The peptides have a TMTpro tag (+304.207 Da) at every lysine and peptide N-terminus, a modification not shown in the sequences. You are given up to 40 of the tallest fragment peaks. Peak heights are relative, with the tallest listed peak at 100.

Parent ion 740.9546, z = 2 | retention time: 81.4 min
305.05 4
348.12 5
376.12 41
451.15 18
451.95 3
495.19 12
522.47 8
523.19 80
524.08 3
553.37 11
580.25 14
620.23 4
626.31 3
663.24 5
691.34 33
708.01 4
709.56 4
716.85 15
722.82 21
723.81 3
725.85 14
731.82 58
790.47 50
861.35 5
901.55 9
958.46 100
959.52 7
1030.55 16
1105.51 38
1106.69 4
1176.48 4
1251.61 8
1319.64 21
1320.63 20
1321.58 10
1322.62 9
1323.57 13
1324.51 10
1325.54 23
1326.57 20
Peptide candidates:
#1 AFPAPIEK, very high, 99%
Elemental formula: C58[13C]14H115N11[15N]4O17
Calculated mass: 1479.8946 Da
Precursor mass error: +0.0 ppm
Intensity explained: 70%
Bonds covered: 6 of 7
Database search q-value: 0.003
Neutral mass: 1479.895 Da
Residues the ladder does not order: P5-I6
Assignments: 348.12 a1; 376.12 b1; 451.15 y1; 495.19 a2; 523.19 b2; 524.08 b2 isotope; 553.37 y7^2; 580.25 y2; 620.23 b3; 663.24 a4; 691.34 b4; 731.82 prec-18^2; 790.47 y4; 861.35 y5; 901.55 b6; 958.46 y6; 959.52 y6 isotope; 1030.55 b7; 1105.51 y7; 1106.69 y7 isotope

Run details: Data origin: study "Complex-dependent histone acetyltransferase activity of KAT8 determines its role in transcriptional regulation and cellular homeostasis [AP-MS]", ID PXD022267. Taxon: Homo sapiens. Conditions of this sample: strain: THP-1; material: cells, anti-FLAG immunoprecipitate; treatment: anti-FLAG pull-down; mixed bait: parental, FLAG-KANSL2, FLAG-KANSL3, FLAG-KAT8. The protease here was trypsin. Recorded with CID fragmentation (instrument: Orbitrap Fusion Lumos). Low-resolution MS/MS; allow 0.5 m/z on fragment masses.